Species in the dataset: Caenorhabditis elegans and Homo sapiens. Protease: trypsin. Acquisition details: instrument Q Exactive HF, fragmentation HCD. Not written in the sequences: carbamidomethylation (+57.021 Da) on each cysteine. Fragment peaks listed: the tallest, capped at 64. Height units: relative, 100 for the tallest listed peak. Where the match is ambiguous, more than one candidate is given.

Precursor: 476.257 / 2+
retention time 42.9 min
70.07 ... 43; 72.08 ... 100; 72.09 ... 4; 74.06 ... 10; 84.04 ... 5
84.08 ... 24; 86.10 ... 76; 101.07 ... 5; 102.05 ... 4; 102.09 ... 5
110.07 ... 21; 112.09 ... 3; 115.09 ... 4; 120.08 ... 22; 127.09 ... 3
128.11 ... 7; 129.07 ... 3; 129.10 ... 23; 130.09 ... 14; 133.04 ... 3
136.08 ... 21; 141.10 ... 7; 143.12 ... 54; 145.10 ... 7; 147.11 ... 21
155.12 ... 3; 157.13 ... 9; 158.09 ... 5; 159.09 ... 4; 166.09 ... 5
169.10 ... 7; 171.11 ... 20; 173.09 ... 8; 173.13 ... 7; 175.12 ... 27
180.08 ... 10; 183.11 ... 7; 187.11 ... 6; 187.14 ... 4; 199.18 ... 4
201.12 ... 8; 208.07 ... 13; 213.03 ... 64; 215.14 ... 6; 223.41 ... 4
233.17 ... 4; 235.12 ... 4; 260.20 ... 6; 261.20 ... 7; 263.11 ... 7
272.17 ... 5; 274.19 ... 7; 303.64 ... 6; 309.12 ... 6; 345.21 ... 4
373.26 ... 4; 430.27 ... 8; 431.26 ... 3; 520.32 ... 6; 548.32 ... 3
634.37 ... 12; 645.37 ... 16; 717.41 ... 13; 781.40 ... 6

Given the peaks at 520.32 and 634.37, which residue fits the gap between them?
It works out to 114.05, which fits asparagine (N) (residue mass 114.04).

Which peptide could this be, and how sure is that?
#1 AVM(ox)NFVVR (secure)

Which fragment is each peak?
y1 175.12, y2 274.19, y3 373.26, y4 520.32, y5 634.37, y6 781.40, b2 171.11, y1-NH3 158.09, y6-CH4SO 717.41, a2 143.12, imm(V) 72.08, imm(R-NH3) 112.09, imm(F) 120.08